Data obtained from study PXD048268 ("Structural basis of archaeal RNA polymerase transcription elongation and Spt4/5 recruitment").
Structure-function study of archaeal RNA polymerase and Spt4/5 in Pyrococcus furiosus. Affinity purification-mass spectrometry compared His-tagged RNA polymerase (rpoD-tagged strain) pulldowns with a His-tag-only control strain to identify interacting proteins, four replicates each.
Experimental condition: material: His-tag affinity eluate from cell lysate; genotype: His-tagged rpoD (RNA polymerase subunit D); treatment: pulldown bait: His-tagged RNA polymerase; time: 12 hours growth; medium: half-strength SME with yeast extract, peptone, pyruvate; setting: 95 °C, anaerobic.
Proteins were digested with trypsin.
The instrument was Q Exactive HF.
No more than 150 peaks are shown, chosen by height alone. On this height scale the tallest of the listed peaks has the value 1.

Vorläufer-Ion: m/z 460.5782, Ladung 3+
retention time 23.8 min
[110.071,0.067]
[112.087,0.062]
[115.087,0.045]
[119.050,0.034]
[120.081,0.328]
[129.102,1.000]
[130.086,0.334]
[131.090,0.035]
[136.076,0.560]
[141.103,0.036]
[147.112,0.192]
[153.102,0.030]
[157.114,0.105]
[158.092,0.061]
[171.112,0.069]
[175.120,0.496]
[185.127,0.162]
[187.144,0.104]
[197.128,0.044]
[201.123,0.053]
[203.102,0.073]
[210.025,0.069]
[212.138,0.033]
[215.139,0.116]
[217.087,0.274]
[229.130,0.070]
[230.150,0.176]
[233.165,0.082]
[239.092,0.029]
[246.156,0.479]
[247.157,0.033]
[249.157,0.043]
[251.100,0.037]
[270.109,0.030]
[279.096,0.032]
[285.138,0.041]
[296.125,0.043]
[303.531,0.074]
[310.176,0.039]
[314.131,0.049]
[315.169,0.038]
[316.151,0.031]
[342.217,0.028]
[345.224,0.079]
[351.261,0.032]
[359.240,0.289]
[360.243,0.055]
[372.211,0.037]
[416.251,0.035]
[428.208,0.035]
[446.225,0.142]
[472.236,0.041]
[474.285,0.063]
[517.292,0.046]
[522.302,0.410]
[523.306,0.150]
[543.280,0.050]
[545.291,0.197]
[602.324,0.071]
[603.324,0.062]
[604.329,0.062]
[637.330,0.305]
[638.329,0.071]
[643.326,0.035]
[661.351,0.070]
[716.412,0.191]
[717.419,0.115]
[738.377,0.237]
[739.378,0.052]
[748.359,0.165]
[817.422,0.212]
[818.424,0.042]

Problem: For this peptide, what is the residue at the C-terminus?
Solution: R = arginine.

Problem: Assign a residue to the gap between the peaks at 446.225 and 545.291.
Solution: That is a gap of 99.066, so it matches valine (V) (residue mass 99.068).

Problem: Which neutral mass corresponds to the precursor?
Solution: Take the m/z, subtract 1.00728, multiply what remains by 3, and you get 1378.713 Da.

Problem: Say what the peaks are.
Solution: {"112.087": "Imm-R-NH3", "136.076": "Imm-Y", "158.092": "y1-NH3", "175.120": "y1", "185.127": "internal-IA", "197.128": "internal-VP", "212.138": "b2-H2O", "229.130": "y2-NH3", "230.150": "b2", "246.156": "y2", "247.157": "y2 13C", "279.096": "internal-DY", "316.151": "internal-TDV", "342.217": "y3-NH3", "359.240": "y3", "360.243": "y3 13C", "446.225": "b4", "522.302": "y4", "523.306": "y4 13C", "545.291": "b5", "637.330": "y5", "638.329": "y5 13C", "738.377": "y6", "739.378": "y6 13C", "817.422": "y7-H2O", "818.424": "y7-H2O 13C"}

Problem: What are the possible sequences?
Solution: TKTDVPTDYIAR - 98%